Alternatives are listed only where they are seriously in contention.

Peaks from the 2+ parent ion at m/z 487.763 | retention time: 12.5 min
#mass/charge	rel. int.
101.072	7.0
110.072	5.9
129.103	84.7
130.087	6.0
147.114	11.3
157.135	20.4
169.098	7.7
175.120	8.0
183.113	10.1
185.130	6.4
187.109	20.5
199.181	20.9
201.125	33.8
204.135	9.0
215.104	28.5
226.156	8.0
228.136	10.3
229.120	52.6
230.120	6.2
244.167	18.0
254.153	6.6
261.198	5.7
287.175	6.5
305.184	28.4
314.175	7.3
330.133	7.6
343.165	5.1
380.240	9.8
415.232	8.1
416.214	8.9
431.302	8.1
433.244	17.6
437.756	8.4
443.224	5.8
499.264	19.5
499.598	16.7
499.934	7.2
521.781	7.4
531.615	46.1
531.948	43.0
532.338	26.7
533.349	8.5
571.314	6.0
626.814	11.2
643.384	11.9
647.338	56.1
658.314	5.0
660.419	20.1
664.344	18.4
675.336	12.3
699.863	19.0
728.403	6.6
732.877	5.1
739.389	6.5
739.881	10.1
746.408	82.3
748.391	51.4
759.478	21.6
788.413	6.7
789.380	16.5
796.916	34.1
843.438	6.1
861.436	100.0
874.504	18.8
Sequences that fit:
1) IDVDVQTGK, 99%
Modifications: none
Calculated mass: 973.5080 Da
Backbone bonds with an ion: 7 of 8
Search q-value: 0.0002
From protein: Formate--tetrahydrofolate ligase (fhs, A0A8S0VVP6)
Protein positions: 573-581
Measured neutral mass: 973.511 Da
Order not shown by the fragments: D4-V5
Annotated peaks:
147.114  y1 +K
204.135  y2 +G
305.184  y3 +T
433.244  y4 +Q
647.338  y6 +DV
746.408  y7 +V
861.436  y8 +D
229.120  b2 +ID
129.103  y1-H2O
130.087  y1-NH3
187.109  y2-NH3
287.175  y3-H2O
415.232  y4-H2O
416.214  y4-NH3
728.403  y7-H2O
201.125  a2
314.175  internal VDV
330.133  internal DVD
343.165  internal DVQ
101.072  immonium Q

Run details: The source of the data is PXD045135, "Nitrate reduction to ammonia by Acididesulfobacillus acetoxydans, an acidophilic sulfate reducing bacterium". The sample is from Acididesulfobacillus acetoxydans. The sample: strain: DSM 29876; material: cells; medium: anoxic basal medium with glycerol and yeast extract; time: mid-exponential phase; treatment: sulfate as electron acceptor (20 mM sulfate). Digest: trypsin. Setup: Orbitrap Exploris 480, HCD.